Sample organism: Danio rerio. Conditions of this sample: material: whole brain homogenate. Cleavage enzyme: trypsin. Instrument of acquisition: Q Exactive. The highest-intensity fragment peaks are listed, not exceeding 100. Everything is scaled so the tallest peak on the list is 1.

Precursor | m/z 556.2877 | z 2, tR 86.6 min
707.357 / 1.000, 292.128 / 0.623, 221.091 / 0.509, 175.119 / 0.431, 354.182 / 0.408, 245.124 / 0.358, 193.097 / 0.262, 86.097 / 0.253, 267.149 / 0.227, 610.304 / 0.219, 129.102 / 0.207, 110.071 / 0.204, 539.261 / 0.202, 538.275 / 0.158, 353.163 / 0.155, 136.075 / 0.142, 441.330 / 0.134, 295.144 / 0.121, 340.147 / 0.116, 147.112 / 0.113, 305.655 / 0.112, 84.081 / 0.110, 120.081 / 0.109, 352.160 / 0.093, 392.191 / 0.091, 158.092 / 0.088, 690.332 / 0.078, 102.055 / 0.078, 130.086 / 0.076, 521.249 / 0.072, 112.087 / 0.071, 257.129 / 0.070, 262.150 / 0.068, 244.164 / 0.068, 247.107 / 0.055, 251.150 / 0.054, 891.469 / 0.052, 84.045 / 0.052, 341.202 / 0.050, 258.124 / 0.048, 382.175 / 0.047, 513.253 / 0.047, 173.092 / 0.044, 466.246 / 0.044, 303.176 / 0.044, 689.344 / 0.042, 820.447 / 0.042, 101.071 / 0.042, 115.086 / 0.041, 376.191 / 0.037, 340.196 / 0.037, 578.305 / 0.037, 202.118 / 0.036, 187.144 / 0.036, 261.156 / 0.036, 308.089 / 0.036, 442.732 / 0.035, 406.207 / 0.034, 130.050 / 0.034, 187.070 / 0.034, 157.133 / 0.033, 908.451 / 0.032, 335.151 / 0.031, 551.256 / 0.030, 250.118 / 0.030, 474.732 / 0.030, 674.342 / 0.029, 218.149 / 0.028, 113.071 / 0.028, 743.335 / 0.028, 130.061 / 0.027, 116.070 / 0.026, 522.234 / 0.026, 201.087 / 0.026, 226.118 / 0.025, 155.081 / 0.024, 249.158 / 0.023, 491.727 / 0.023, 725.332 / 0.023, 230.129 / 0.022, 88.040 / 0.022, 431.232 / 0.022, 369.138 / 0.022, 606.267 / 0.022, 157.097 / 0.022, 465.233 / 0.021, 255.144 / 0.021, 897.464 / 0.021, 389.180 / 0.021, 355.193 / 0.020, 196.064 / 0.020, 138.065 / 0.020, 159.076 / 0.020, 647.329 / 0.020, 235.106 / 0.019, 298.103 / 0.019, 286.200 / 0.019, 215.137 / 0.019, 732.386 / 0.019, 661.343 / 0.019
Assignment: GYALPPHNSR (confidence 99%)
Modifications: none | Calculated mass: 1110.5570 Da | Precursor error: +3.4 ppm | Cleavages seen: 8 of 9 | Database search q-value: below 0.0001 | Species: Danio rerio | Observed mass: 1110.561 Da
Marked peaks: immonium L/I (86.10), immonium H (110.07), immonium R-NH3 (112.09), immonium Y (136.08), y1-NH3 (158.09), y1 (175.12), a2 (193.10), b2 (221.09), internal YA (235.11), y2-NH3 (245.12), y2 (262.15), b3 (292.13), y5++ (305.66), y6++ (354.18), y3 (376.19), y4 (513.25), y5 (610.30), y6-H2O (689.34), y6-NH3 (690.33), y6 (707.36), y7 (820.45), y8 (891.47)